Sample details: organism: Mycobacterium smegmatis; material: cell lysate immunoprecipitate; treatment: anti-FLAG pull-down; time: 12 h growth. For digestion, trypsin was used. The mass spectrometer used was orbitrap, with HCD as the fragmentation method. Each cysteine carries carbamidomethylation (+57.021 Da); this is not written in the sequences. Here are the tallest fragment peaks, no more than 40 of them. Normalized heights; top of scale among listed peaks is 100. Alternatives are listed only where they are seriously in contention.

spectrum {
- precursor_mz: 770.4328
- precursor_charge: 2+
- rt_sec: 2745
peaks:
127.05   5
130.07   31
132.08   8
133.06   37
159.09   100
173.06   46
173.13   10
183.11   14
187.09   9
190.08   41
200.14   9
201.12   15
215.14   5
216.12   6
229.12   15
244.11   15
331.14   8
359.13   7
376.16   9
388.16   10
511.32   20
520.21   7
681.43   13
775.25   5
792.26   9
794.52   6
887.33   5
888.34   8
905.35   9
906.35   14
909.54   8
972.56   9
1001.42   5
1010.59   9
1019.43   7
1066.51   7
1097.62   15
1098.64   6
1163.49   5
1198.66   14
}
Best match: EVLTSTDIGLPLGPK - 0.99
PTMs: none
Calculated monoisotopic mass: 1538.8556 Da
Precursor error: -2.9 ppm
Intensity explained: 20%
Bond coverage: 8 of 14
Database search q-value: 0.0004
Measured neutral mass: 1538.851 Da
Order not fixed by the main ion series: E1-V2, G9-L10, P11-K15
Ion assignments: 201.12 (a2); 229.12 (b2); 511.32 (y5); 681.43 (y7); 794.52 (y8); 909.54 (y9); 1010.59 (y10); 1097.62 (y11); 1198.66 (y12)